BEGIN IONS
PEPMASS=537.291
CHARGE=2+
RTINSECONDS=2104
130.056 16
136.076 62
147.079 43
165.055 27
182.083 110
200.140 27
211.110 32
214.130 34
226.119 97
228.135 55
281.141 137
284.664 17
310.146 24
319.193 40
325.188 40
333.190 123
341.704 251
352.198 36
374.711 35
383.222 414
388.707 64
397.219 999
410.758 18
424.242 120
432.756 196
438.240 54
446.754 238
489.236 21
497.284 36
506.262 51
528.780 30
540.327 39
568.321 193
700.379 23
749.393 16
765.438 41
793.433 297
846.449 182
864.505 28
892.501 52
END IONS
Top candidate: LNPSRPVYQ
Posterior probability: 0.95
Modified residues: none
Theoretical neutral mass: 1072.5665 Da
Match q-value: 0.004
Specificity: one end was not made by the enzyme
Order taken from the database: L1-N2, S4-R5, V7-Y8
Fragment annotation: 147.08 = y1; 506.26 = y4; 749.39 = y6; 846.45 = y7; 228.14 = b2; 325.19 = b3; 568.32 = b5; 284.66 = b5²⁺; 333.19 = b6²⁺; 489.24 = y4-NH3; 211.11 = b2-NH3; 200.14 = a2; 540.33 = a5; 528.78 = precursor-NH3²⁺; 700.38 = PSRPVY internal; 136.08 = immonium Y

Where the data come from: Derived from Paramecium triaurelia. The sample: strain: 51; material: whole cells; time: about 1.5 h before onset of autogamy; extract: anti-FLAG immunoprecipitation. The protease here was trypsin. For these measurements the instrument was LTQ Orbitrap Elite.